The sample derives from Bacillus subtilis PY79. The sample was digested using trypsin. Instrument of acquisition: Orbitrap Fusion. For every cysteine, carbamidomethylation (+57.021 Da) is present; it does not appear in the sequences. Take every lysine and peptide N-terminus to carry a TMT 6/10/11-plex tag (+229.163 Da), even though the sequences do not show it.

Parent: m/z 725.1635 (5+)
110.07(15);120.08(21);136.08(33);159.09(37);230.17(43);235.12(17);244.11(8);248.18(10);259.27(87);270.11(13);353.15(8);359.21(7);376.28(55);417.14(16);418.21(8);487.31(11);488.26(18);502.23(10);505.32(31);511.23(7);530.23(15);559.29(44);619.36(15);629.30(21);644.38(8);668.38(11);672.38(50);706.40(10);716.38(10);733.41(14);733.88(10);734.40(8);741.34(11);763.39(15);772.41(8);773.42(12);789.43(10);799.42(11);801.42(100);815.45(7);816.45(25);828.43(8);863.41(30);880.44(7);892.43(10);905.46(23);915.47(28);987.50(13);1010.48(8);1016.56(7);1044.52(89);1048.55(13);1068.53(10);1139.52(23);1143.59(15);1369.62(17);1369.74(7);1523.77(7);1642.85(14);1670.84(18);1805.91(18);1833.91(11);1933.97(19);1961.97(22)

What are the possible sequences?
EEALEWGVLPGDM(+15.99)IVPHFEFTVM(+15.99)NNEK [confident, 99%]

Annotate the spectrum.
801.42 (b5), 1044.52 (b7), 376.28 (y1), 672.38 (b4), 559.29 (b3), 230.17 (cleaved tag), 159.09 (Imm-W), 505.32 (y2), 863.41 (y5-17), 816.45 (y5-64), 120.08 (Imm-F), 629.30 (int. PGDM(+15.99)IV), 488.26 (b2), 235.12 (int. PH), 417.14 (int. PGDM(+15.99)), 1143.59 (b8), 110.07 (Imm-H), 619.36 (y3), 530.23 (int. PGDM(+15.99)I), 733.41 (y4), 270.11 (int. PGD), 987.50 (b6), 773.42 (a5), 487.31 (y2-18), 716.38 (y4-17), 644.38 (a4), 244.11 (int. WG), 511.23 (int. PHFE), 880.44 (y5), 359.21 (b1), 1016.56 (y7-64)

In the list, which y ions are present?
y1, y2, y3, y4 and y5.

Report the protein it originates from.
Putative aminopeptidase YsdC (ysdC, P94521), residues 148 to 174.

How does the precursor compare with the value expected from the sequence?
Theoretical m/z = 725.1660, thus error = -3.5 ppm.